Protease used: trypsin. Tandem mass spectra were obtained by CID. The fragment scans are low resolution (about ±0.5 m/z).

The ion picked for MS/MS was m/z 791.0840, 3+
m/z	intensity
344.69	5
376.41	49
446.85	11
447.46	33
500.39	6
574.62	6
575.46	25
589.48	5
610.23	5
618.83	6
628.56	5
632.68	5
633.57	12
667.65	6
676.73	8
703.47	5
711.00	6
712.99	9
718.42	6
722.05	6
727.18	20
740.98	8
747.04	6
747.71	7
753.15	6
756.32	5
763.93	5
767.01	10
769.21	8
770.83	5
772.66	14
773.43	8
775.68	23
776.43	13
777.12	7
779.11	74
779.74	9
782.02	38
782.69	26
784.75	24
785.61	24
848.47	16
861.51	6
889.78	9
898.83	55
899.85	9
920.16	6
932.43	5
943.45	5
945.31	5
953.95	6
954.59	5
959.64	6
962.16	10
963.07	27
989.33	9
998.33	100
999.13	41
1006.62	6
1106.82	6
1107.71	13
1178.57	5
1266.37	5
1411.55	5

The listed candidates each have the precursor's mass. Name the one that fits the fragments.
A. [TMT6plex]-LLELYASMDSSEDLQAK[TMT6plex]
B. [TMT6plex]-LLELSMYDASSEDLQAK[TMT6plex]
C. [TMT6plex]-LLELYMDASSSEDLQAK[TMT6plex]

C
The number of matched b and y ions is 9 for A, 8 for B and 11 for C.

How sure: 99%
Peak assignments: 376.41 = y(1), 447.46 = y(2), 575.46 = y(3), 633.57 = b(9)++, 676.73 = b(10)++, 747.04 = y(12)-H2O++, 861.51 = b(5), 898.83 = b(14)++, 963.07 = b(15)++, 998.33 = b(16)++, 1106.82 = y(8), 1107.71 = b(7)